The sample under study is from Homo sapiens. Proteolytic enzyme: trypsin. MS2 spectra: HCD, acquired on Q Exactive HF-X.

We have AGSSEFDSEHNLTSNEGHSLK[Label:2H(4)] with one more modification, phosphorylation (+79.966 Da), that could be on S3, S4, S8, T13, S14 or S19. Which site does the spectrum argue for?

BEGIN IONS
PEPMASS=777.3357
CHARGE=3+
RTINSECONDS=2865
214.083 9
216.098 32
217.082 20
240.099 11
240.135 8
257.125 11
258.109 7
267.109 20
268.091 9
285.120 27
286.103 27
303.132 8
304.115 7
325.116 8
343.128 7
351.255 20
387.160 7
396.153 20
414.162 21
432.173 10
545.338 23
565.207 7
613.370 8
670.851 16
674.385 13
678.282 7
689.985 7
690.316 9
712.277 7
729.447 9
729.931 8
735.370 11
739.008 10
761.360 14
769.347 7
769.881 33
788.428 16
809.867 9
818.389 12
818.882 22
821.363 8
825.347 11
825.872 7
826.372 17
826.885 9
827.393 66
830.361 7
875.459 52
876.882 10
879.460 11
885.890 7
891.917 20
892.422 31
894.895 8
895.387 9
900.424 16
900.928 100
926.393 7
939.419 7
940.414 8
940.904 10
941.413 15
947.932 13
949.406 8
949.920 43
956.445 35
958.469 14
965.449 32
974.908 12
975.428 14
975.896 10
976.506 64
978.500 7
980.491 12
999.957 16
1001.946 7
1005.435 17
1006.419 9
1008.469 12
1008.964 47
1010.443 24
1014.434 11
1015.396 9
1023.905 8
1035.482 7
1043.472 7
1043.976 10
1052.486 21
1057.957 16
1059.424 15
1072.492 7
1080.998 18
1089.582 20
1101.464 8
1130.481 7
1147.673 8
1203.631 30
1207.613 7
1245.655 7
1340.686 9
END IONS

Supporting ion data: y14(2+) at 818.882, y16(2+) at 949.920 and y17(2+) at 1014.434. Fit: S8, not S4. The fragment evidence, b3 at 216.098, y14(2+) at 818.882 and y16(2+) at 949.920, agrees with S8 but not with S3. The signal assigned to y9 at 976.506, y10 at 1089.582 and y11 at 1203.631 is compatible with S8 and not with T13. The site is S8, and the peptide is written AGSSEFDS[Phospho]EHNLTSNEGHSLK[Label:2H(4)].

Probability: 99%
Peak assignments:
  216.098 b3
  217.082 SE internal
  267.109 EH internal
  285.120 b4-H2O
  286.103 SSE-H2O internal
  303.132 b4
  304.115 SSE internal
  351.255 y3
  414.162 b5-H2O
  432.173 b5
  545.338 y5
  670.851 y12(2+)
  674.385 y6
  735.370 y13(2+)
  769.881 y14-H3PO4(2+)
  788.428 y7
  809.867 y14-H2O(2+)
  818.882 y14(2+)
  827.393 y15-H3PO4(2+)
  875.459 y8
  900.928 y16-H3PO4(2+)
  940.904 y16-H2O(2+)
  941.413 y16-NH3(2+)
  949.920 y16(2+)
  965.449 y17-H3PO4(2+)
  976.506 y9
  1005.435 y17-H2O(2+)
  1008.964 y18-H3PO4(2+)
  1014.434 y17(2+)
  1052.486 y19-H3PO4(2+)
  1057.957 y18(2+)
  1080.998 y20-H3PO4(2+)
  1089.582 y10
  1101.464 y19(2+)
  1203.631 y11
  1340.686 y12